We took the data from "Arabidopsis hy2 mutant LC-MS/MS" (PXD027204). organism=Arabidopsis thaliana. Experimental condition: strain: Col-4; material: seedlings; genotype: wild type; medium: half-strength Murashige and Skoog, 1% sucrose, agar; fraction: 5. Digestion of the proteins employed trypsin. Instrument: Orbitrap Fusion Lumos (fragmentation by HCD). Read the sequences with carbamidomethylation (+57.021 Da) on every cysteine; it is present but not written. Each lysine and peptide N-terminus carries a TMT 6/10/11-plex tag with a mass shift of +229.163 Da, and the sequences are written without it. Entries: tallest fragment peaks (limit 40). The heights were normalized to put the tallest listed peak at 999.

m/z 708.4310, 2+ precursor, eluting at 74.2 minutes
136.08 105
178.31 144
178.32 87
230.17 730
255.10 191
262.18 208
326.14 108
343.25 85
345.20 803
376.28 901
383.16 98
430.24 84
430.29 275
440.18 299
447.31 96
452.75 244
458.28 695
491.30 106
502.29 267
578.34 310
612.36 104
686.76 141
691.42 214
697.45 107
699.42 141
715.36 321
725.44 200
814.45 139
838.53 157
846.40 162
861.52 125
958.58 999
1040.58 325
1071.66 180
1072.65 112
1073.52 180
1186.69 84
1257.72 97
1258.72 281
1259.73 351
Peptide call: DLPGLISDK 0.99
Formula: C58[13C]8H112N12[15N]2O19 | Calculated mass: 1414.8437 Da | Precursor error: +2.6 ppm | Explained intensity: 62% | Bonds covered: 8 of 8 | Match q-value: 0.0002 | Order taken from the database: none
Interpreted peaks:
| m/z | ion |
|---|---|
| 376.28 | y1 |
| 491.30 | y2 |
| 578.34 | y3 |
| 691.42 | y4 |
| 861.52 | y6 |
| 958.58 | y7 |
| 1071.66 | y8 |
| 345.20 | b1 |
| 458.28 | b2 |
| 612.36 | b4 |
| 725.44 | b5 |
| 838.53 | b6 |
| 1040.58 | b8 |
| 430.29 | a2 |
| 697.45 | a5 |
| 699.42 | prec-H2O++ |
| 230.17 | whole tag |